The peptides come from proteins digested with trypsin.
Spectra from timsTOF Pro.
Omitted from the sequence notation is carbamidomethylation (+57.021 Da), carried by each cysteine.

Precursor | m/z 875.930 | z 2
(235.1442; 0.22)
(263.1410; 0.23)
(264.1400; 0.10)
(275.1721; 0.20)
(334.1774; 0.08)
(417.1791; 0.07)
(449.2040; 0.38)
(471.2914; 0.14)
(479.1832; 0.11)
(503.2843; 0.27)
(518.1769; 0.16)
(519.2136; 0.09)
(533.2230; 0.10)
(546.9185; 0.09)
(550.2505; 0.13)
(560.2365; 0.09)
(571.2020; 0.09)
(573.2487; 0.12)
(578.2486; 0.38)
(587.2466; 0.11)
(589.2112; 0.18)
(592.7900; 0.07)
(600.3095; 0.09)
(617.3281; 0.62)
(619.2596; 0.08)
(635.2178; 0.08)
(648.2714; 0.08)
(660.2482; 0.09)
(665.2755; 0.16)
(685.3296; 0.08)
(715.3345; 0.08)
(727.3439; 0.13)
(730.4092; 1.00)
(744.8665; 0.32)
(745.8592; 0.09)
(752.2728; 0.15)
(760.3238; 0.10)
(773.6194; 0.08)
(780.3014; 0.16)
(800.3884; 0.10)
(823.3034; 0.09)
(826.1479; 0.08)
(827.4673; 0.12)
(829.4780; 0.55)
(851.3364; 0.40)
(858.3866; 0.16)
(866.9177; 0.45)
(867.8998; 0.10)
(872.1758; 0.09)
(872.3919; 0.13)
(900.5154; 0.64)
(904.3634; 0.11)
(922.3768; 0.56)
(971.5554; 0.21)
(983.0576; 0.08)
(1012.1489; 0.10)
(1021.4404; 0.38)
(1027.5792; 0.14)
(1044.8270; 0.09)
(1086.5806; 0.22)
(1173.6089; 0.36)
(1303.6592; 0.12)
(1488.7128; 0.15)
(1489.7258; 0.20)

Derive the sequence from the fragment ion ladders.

With a charge of 2+, the precursor at m/z 875.930 amounts to 1749.845 Da as a neutral molecule.

Take water plus a proton (19.018) as the start and read the y series from the C-terminus:
y2 275.1721: +256.1543 = a gap consistent with K + Q
y4 503.2843: +228.1122 = a gap consistent with D + L/I, or E + V, or M + P
y5 617.3281: +114.0438 = N
y6 730.4092: +113.0811 = L/I
y7 829.4780: +99.0688 = V
y8 900.5154: +71.0374 = A
y9 971.5554: +71.0400 = A
y10 1086.5806: +115.0252 = D
y11 1173.6089: +87.0283 = S
y ion 1488.7128: +315.1039 = a gap consistent with E + W
Whole peptide (MH+) minus the last y ion: 262.14 = a gap consistent with V + Y

The b-ion series, read from the N-terminus, with a start of 1.007 (one proton):
b2 263.1410: +262.1337 = a gap consistent with V + Y
b3 334.1774: +71.0364 = A
b4 449.2040: +115.0266 = D
b5 578.2486: +129.0446 = E
b6 665.2755: +87.0269 = S
b7 780.3014: +115.0259 = D
b8 851.3364: +71.0350 = A
b9 922.3768: +71.0404 = A
b10 1021.4404: +99.0636 = V

Combined: [262.1337 Da]ADESDAAVLN[228.1122 Da][256.1543 Da]. These steps give only the mass of each gap. L is written for L/I.

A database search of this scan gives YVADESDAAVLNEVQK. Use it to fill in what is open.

The gap of 262.1337 is YV, calculated 262.132.
The gap of 228.1122 is EV, calculated 228.111.
The gap of 256.1543 is QK, calculated 256.154.
Peptide mass: 1749.842 Da (calculated).

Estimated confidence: confident, 99%
Matched peaks: 275.1721: y2; 503.2843: y4; 617.3281: y5; 730.4092: y6; 829.4780: y7; 900.5154: y8; 971.5554: y9; 1086.5806: y10; 1173.6089: y11; 1488.7128: y14; 744.8665: y14^2+; 263.1410: b2; 334.1774: b3; 449.2040: b4; 578.2486: b5; 665.2755: b6; 780.3014: b7; 851.3364: b8; 922.3768: b9; 1021.4404: b10; 600.3095: y5-NH3; 560.2365: b5-H2O; 904.3634: b9-H2O; 235.1442: a2; 550.2505: a5; 866.9177: precursor-H2O^2+; 1489.7258: y14 M+1